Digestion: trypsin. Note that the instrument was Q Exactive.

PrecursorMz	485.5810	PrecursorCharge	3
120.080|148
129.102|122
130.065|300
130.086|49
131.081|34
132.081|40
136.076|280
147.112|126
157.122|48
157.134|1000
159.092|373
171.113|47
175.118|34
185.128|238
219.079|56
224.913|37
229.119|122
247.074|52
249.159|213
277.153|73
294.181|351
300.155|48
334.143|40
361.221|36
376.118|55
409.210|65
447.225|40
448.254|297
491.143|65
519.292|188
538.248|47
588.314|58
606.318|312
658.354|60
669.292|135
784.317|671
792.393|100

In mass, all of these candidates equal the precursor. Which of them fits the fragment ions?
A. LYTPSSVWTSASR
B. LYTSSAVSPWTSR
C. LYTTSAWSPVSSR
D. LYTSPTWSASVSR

D, that is, LYTSPTWSASVSR.

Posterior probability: 0.99
Peak annotations: imm(Y) (136.076); imm(W) (159.092); y1 (175.118); a2 (249.159); b2 (277.153); y3 (361.221); y8(2+) (447.225); y4 (448.254); y5 (519.292); y6-H2O (588.314); y6 (606.318); y7 (792.393)